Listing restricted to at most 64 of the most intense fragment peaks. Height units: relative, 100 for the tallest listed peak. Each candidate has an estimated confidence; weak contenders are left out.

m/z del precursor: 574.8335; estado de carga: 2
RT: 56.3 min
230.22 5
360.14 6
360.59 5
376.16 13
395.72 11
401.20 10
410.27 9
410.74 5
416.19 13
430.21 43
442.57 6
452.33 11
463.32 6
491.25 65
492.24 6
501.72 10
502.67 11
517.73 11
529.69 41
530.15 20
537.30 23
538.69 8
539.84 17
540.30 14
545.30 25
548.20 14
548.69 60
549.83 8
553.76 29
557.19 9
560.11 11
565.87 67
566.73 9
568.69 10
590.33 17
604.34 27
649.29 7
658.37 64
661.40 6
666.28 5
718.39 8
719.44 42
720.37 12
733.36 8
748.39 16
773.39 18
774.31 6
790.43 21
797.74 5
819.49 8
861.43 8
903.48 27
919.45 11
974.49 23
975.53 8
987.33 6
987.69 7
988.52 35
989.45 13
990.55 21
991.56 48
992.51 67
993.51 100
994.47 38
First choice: [TMTpro]-ADVEALAR
Certainty: confident, 99%
Other contenders: none
Modifications: a TMTpro tag on the N-terminus
Formula: C43[13C]7H86N12[15N]2O16
Theoretical neutral mass: 1147.6522 Da
Precursor mass error: +0.2 ppm
Backbone bonds with an ion: 7 of 7
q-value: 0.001
Protein's organism: Streptomyces formicae
Precursor neutral mass: 1147.652 Da
Residues the ladder does not order: none
Peak annotations: 376.16 -> b1, 430.21 -> y4, 463.32 -> a2, 491.25 -> b2, 492.24 -> b2 isotope, 565.87 -> prec-18(2+), 590.33 -> b3, 658.37 -> y6, 719.44 -> b4, 720.37 -> b4 isotope, 773.39 -> y7, 774.31 -> y7 isotope, 790.43 -> b5, 903.48 -> b6, 974.49 -> b7, 975.53 -> b7 isotope

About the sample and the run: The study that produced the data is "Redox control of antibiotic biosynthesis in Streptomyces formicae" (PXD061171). The sample comes from Streptomyces formicae. Protein digestion was performed with trypsin. Precursors were fragmented using CID; instrument: Orbitrap Eclipse. Expect fragment mass errors of up to 0.5 m/z.